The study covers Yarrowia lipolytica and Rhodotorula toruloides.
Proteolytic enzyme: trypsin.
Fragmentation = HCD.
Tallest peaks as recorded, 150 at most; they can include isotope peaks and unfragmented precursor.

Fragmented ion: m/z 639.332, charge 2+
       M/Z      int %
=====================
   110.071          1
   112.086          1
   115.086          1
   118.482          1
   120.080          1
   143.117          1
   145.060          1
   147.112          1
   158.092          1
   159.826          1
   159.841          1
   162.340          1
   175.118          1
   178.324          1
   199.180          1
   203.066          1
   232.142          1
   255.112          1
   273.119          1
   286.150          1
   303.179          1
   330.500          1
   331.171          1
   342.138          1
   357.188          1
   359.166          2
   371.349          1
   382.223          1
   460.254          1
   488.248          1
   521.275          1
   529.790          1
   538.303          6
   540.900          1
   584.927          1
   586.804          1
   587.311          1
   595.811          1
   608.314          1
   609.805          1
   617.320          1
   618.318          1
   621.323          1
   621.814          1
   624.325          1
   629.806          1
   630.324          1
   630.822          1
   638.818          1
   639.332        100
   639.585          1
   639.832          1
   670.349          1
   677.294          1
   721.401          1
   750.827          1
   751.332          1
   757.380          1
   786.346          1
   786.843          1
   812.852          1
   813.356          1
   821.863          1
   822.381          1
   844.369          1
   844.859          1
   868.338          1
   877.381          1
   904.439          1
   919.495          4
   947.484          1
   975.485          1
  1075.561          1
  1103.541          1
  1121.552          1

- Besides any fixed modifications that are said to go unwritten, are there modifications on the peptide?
  Modifications to report: none.

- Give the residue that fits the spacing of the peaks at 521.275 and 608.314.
  With a residue mass of 87.032, serine (S) matches the gap of 87.039.

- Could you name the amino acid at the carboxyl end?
  Arginine (R)

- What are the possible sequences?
  SDRPTLSFAQR
Match probability: 0.99
Other contenders: -

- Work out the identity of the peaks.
  imm(R-NH3) 112.09
imm(F) 120.08
y1-NH3 158.09
y1 175.12
b2 203.07
y2-NH3 286.15
y2 303.18
a3 331.17
b3-NH3 342.14
y3-NH3 357.19
b3 359.17
y8++ 460.25
b9++ 488.25
y4 521.28
y9-NH3++ 529.79
y9++ 538.30
y10-H2O++ 586.80
y10-H2O++ isotope 587.31
y10++ 595.81
y5 608.31
precursor-H2O++ 630.32
precursor-H2O++ isotope 630.82
precursor++ 639.33
precursor++ isotope 639.83
b6 670.35
y6 721.40
b7 757.38
b8 904.44
y8 919.50
b9 975.49
b10 1103.54

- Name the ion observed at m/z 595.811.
  The peak at m/z 595.811 is the ion y10++, which here means the last 10 residues (DRPTLSFAQR), charge 2+.

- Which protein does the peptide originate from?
  SGT1 protein-domain containing protein (FGENESH: predicted gene_5.151, A0A0K3CDW5, Rhodotorula toruloides), residues 412 to 422 (other genes whose proteins hold it: 1).